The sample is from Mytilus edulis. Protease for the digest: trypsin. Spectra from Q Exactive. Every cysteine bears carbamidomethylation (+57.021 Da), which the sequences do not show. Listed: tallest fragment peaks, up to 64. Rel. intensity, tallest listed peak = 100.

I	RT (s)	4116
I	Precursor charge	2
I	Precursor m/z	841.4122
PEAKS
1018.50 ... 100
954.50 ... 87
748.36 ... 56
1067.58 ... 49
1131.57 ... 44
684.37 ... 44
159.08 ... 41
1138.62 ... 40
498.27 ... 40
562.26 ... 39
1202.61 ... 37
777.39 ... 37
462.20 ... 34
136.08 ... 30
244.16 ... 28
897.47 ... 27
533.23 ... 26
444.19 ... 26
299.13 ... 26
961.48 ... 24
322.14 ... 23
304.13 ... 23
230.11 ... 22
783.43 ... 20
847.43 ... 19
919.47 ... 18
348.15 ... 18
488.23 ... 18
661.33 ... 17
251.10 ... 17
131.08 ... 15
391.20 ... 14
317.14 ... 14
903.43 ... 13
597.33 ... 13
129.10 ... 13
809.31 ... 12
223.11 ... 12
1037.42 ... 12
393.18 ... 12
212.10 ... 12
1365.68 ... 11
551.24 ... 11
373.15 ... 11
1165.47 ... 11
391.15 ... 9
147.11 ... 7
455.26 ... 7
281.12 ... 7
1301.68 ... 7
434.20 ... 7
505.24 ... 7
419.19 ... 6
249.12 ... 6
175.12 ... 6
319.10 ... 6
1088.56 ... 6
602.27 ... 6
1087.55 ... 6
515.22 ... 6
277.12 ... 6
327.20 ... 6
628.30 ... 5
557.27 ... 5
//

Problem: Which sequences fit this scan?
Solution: SAASYALGNVSVGNM[+15.9949]PK [0.99]

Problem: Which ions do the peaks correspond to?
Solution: y1+ 147.11, y2+ 244.16, y3+ 391.20, y4+ 505.24, y5+ 562.26, y6+ 661.33, y7+ 748.36, y8+ 847.43, y9+ 961.48, y10+ 1018.50, y11+ 1131.57, y12+ 1202.61, y13+ 1365.68, b2+ 159.08, b3+ 230.11, b4+ 317.14, b6+ 551.24, y1-H2O+ 129.10, y3-CH4SO+ 327.20, y5-CH4SO+ 498.27, y6-CH4SO+ 597.33, y7-CH4SO+ 684.37, y8-CH4SO+ 783.43, y9-CH4SO+ 897.47, y10-CH4SO+ 954.50, y11-CH4SO+ 1067.58, y12-CH4SO+ 1138.62, y13-CH4SO+ 1301.68, b3-H2O+ 212.10, b4-H2O+ 299.13, b5-H2O+ 462.20, b6-H2O+ 533.23, a2+ 131.08, int SY-CO 223.11, int SY 251.10, int ASY-H2O 304.13, int GNM[+15.9949] 319.10, int ASY 322.14, int AASY 393.18, immonium Y 136.08

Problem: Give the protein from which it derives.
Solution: CAND1 (MEDL_44298, A0A8S3TDR3), residues 877 to 893.